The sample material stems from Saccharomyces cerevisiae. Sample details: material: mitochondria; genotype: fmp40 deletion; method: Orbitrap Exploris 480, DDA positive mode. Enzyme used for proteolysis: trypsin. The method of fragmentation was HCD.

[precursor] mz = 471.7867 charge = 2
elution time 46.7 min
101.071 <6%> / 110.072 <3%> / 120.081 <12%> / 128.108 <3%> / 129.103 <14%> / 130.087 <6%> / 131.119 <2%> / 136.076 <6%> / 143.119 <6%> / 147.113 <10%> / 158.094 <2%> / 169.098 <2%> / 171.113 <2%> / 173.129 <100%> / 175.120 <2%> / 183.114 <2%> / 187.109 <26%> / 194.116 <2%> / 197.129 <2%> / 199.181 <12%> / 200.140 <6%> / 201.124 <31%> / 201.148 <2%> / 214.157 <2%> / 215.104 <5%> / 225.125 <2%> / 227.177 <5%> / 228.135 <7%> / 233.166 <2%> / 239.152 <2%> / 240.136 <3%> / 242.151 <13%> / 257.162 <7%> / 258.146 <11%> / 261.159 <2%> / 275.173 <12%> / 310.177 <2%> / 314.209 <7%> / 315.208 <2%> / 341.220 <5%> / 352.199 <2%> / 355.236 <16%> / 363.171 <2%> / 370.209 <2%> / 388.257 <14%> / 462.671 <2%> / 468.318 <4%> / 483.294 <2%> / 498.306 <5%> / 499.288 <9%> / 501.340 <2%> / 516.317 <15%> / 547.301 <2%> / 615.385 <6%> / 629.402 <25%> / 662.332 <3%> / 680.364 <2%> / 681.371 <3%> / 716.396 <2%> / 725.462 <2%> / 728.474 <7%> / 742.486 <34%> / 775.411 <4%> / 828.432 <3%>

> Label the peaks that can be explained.
147.11 -> y1 +K | 275.17 -> y2 +Q | 388.26 -> y3 +I | 501.34 -> y4 +L | 615.39 -> y5 +N | 728.47 -> y6 +I | 215.10 -> b2 +DV | 129.10 -> y1-H2O | 130.09 -> y1-NH3 | 257.16 -> y2-H2O | 258.15 -> y2-NH3 | 310.18 -> b3-H2O | 187.11 -> a2 | 101.07 -> immonium Q

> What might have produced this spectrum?
1. DVINLIQK: 0.99
Likely interfering peptide: SLLIQLQK/2 at m/z 471.80, with 201.12 -> b2 | 314.21 -> b3 | 516.32 -> y4 | 629.40 -> y5 | 742.49 -> y6